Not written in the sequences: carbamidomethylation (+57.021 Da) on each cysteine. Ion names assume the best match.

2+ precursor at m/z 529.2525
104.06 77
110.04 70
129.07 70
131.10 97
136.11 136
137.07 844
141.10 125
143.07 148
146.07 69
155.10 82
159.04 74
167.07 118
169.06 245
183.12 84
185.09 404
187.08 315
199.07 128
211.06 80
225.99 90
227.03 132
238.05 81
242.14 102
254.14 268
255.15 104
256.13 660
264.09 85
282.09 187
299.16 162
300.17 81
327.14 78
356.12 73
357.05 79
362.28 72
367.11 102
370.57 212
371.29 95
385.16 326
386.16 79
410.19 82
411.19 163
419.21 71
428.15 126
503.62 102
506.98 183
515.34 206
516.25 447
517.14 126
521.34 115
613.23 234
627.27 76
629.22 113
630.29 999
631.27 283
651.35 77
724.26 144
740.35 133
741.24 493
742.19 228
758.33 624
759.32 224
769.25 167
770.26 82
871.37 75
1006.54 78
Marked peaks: M immonium (104.06) | a2 (159.04) | y1-18 (167.07) | b2-18 (169.06) | y1 (185.09) | b2 (187.08) | y2-18 (238.05) | y2 (256.13) | b3-18 (282.09) | b3 (300.17) | y3 (385.16) | y3 iso1 (386.16) | b4-18 (410.19) | b4-17 (411.19) | b4 (428.15) | y4 (516.25) | y4 iso1 (517.14) | y5-17 (613.23) | y5 (630.29) | y5 iso1 (631.27) | y6-18 (740.35) | y6 (758.33) | y6 iso1 (759.32) | y7 (871.37)
Rank 1: EGLQNMEAR(+10)
P(correct): 0.99
Next best: none found
Modified residues: a heavy SILAC label on R9; Precursor mass error: +0.6 ppm; Source protein: Stress-induced-phosphoprotein 1 (STIP1, P31948); Measured neutral mass: 1056.490 Da; Residues whose order the peaks leave open: E1-G2

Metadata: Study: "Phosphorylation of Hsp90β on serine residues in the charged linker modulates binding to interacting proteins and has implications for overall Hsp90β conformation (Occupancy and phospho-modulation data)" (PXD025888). In terms of species, the sample is from Homo sapiens. The measurements were made on Orbitrap Fusion. Fragment masses are of low resolution, good to about 0.5 m/z.